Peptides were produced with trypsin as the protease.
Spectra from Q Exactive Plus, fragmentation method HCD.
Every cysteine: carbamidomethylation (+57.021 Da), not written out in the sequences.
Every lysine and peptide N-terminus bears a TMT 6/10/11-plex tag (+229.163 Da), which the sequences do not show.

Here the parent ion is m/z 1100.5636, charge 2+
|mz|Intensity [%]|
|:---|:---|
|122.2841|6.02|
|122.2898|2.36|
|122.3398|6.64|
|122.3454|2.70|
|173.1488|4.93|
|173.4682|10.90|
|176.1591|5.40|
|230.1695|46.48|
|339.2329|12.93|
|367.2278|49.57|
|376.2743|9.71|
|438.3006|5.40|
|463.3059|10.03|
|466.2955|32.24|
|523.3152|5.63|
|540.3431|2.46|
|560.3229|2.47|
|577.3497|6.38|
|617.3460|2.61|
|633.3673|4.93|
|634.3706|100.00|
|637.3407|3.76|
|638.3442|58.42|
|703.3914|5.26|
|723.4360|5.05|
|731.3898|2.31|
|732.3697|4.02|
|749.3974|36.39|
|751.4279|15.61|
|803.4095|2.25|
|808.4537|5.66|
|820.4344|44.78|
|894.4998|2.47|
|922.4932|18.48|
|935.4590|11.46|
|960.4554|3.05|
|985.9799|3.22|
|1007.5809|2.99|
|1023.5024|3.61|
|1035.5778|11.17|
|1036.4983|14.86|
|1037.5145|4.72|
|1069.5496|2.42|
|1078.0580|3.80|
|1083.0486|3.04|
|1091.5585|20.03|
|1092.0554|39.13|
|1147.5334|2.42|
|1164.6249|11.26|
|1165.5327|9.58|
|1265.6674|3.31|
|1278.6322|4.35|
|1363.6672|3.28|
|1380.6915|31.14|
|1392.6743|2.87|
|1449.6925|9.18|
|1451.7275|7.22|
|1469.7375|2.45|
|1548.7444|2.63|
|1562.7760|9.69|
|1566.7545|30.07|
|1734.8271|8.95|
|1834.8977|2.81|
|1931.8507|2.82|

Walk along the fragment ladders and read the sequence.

In neutral form, the 2+ precursor at m/z 1100.5636 has a mass of 2199.113 Da.

y series read C-terminus first; origin at water plus a proton (19.018):
y1 376.2743: +357.2565 = K(+229.16)
y2 463.3059: +87.0316 = S
y3 577.3497: +114.0438 = N
y4 634.3706: +57.0209 = G
y5 749.3974: +115.0268 = tentatively D
y6 820.4344: +71.0370 = A
y7 935.4590: +115.0246 = D
y8 1036.4983: +101.0393 = T
y10 1278.6322: +242.1339 = a gap that fits E + L/I (order open)
y11 1392.6743: +114.0421 = N
y12 1449.6925: +57.0182 = G
y13 1562.7760: +113.0835 = L/I
y15 1734.8271: +172.0511 = a gap that fits D + G (order open)
From the last y ion up to MH+: 465.29 = a gap that fits H + V, after taking off the terminal +229.16 (order open)

Starting from a proton (1.007), the b series reads from the N-terminus:
b1 367.2278: +366.2205 = H with the terminal +229.16
b2 466.2955: +99.0677 = V
b3 523.3152: +57.0197 = G
b4 638.3442: +115.0290 = D
b5 751.4279: +113.0837 = L/I
b6 808.4537: +57.0258 = G
b7 922.4932: +114.0395 = N
b8 1035.5778: +113.0846 = L/I
b9 1164.6249: +129.0471 = E
b10 1265.6674: +101.0425 = T
b11 1380.6915: +115.0241 = D
b12 1451.7275: +71.0360 = A
b13 1566.7545: +115.0270 = tentatively D

Putting the steps together: HVGDLGNLETDA[115.0270 Da]GNSK. This is not a full sequence. L is written for L/I.

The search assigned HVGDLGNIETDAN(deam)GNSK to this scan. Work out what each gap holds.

- N(deam): calculated 115.027, observed 115.0270
The whole peptide comes to 2199.117 Da, against 2199.113 measured.

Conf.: confident, 99%
Peaks accounted for: y1+ = 376.2743; y2+ = 463.3059; y3+ = 577.3497; y4+ = 634.3706; y5+ = 749.3974; y6+ = 820.4344; y7+ = 935.4590; y8+ = 1036.4983; y10+ = 1278.6322; y11+ = 1392.6743; y12+ = 1449.6925; y13+ = 1562.7760; y15+ = 1734.8271; b1+ = 367.2278; b2+ = 466.2955; b3+ = 523.3152; b4+ = 638.3442; b5+ = 751.4279; b6+ = 808.4537; b7+ = 922.4932; b8+ = 1035.5778; b9+ = 1164.6249; b10+ = 1265.6674; b11+ = 1380.6915; b12+ = 1451.7275; b13+ = 1566.7545; y3-NH3+ = 560.3229; y4-NH3+ = 617.3460; y5-H2O+ = 731.3898; y5-NH3+ = 732.3697; y6-NH3+ = 803.4095; y9-H2O+ = 1147.5334; b11-NH3+ = 1363.6672; b13-H2O+ = 1548.7444; a1+ = 339.2329; a2+ = 438.3006; a5+ = 723.4360; a7+ = 894.4998; a8+ = 1007.5809; p-H2O++ = 1091.5585; p-NH3++ = 1092.0554; cleaved tag = 230.1695